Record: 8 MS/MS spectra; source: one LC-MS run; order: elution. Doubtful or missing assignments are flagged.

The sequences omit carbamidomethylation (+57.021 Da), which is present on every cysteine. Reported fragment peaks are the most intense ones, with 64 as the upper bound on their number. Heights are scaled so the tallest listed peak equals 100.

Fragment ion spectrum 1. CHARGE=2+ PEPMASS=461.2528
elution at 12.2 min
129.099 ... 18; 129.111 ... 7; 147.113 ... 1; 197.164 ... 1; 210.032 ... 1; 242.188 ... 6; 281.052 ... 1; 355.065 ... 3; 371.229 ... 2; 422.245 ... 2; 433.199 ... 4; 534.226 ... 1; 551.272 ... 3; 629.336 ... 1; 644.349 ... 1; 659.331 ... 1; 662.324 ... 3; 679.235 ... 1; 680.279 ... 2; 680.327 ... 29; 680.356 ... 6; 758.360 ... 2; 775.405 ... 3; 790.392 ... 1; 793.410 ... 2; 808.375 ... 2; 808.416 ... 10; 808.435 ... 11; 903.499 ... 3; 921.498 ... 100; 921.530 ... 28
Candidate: IKEEFQK
Probability correct: 90%
Peak annotations:
mz,ion
680.327,y5
808.416,y6
242.188,b2
551.272,y4
775.405,b6
662.324,y5-H2O
422.245,y3
758.360,b6-NH3
371.229,b3
629.336,b5-H2O
147.113,y1

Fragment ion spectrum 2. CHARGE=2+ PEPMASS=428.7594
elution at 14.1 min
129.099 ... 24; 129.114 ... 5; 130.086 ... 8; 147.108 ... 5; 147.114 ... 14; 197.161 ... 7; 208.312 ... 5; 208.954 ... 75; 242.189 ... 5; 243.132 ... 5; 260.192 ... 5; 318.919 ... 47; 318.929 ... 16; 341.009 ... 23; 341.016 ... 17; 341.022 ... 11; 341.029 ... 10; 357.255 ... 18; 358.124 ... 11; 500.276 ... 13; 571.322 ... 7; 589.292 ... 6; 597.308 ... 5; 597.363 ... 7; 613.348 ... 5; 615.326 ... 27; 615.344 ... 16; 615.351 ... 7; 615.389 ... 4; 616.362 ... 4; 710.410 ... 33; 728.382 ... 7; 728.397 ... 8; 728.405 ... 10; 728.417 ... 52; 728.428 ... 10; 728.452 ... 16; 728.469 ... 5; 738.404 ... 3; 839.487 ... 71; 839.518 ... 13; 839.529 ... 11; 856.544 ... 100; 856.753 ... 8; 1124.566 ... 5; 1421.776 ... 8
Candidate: KLEEPLK
Probability correct: 75%
Peak annotations:
mz,ion
728.417,y6
710.410,b6
615.326,y5
357.255,y3
147.114,y1
500.276,b4
130.086,y1-NH3
242.189,b2
260.192,y2

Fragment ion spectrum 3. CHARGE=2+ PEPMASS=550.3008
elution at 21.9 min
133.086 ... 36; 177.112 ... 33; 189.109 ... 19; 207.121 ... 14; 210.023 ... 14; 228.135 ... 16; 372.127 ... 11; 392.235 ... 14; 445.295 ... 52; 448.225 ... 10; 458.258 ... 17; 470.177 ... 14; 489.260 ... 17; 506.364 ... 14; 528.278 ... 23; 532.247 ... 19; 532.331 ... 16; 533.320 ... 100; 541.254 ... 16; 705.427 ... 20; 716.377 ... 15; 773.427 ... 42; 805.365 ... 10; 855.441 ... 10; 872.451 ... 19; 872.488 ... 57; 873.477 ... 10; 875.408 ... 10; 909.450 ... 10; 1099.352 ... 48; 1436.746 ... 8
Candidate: no confident match

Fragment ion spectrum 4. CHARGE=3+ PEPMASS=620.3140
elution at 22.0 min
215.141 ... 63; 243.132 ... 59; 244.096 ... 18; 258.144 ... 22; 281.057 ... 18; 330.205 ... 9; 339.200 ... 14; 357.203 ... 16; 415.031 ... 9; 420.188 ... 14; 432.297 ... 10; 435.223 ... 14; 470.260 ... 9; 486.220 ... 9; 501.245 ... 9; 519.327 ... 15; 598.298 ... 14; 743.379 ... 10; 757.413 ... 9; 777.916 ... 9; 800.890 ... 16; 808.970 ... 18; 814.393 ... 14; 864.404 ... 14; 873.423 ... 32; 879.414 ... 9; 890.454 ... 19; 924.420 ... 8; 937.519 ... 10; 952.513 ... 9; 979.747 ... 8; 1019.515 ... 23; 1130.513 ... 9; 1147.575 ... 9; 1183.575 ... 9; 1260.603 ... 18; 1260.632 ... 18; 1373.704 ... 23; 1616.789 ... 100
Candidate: LENEILQEDEEIKEK
Probability correct: 90%
Peak annotations:
mz,ion
1616.789,y13
215.141,a2
243.132,b2
873.423,y14^2+
1373.704,y11
258.144,y2-H2O
890.454,y7
1260.632,y10
864.404,y14-H2O^2+
743.379,y12-NH3^2+
1130.513,y9-NH3
470.260,NEIL internal
486.220,b4
501.245,y8-H2O^2+
757.413,y6-H2O

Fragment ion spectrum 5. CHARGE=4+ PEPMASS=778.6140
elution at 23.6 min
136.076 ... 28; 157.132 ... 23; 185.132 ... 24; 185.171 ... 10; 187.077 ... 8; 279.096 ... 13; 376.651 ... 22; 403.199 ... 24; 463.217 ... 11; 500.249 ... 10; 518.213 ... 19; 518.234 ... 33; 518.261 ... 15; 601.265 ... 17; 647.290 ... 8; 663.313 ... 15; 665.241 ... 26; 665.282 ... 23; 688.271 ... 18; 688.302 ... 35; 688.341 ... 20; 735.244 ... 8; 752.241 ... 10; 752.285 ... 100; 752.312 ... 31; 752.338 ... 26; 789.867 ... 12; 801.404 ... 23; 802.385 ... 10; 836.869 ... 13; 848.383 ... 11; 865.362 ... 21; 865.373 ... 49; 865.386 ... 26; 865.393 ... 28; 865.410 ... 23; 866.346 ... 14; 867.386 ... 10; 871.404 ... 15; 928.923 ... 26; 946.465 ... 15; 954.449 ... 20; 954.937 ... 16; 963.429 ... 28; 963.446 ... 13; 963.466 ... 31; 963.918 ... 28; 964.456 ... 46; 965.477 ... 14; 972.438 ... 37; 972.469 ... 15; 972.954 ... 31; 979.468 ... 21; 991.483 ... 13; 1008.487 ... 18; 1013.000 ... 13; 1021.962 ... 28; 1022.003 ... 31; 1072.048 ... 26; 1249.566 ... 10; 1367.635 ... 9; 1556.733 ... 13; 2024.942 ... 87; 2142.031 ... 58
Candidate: CLYEGETAQIQSHISDTSIILSM[Oxidation]DNNR
Probability correct: 55%
Peak annotations:
mz,ion
752.285,b6
688.302,y6-CH4SO
518.234,y4
752.312,y6
1022.003,y18-NH3^2+
136.076,immonium Y
865.386,y7
403.199,y3
376.651,y6^2+
601.265,y5-CH4SO

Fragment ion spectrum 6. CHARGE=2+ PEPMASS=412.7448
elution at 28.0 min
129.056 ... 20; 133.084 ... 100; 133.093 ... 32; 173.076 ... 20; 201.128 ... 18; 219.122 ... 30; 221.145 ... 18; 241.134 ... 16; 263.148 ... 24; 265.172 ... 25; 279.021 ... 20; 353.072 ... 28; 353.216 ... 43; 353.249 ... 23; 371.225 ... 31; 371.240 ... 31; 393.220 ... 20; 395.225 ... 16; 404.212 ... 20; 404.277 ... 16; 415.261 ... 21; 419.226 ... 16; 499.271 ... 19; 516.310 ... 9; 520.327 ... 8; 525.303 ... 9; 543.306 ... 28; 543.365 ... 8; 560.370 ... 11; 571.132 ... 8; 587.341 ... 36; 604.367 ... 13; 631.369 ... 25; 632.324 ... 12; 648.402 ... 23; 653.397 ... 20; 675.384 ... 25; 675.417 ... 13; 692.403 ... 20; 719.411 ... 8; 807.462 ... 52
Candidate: unknown

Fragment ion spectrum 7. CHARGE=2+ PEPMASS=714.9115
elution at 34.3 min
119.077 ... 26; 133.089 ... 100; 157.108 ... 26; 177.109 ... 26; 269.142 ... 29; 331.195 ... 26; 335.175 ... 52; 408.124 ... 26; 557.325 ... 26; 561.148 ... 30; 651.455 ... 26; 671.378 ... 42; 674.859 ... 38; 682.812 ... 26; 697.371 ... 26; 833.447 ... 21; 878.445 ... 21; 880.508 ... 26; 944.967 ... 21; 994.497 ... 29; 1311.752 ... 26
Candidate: unidentified

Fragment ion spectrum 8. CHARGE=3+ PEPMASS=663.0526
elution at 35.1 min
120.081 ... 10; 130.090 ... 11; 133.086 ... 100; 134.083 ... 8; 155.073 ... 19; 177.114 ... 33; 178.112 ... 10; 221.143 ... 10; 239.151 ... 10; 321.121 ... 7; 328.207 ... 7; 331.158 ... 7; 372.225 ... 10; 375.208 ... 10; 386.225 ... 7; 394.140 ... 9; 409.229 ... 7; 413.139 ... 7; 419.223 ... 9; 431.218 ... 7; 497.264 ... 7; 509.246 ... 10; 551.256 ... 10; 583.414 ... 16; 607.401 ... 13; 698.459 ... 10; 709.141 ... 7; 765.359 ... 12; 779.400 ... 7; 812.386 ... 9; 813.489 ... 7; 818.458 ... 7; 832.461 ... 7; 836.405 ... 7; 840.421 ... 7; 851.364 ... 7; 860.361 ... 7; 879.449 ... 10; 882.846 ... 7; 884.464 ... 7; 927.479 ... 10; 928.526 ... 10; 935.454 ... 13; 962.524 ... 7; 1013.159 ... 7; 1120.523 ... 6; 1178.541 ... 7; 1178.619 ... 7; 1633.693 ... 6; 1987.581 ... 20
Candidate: unidentified

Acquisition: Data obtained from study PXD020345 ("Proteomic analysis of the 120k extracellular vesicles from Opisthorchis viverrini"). The biological source of the sample is Opisthorchis viverrini. Sample conditions: material: 120k extracellular vesicles from adult worm excretory/secretory products; medium: RPMI 1640 with 1% glucose; fraction: gel slice 2. Cleaved with trypsin. The measurements were made on TripleTOF 6600.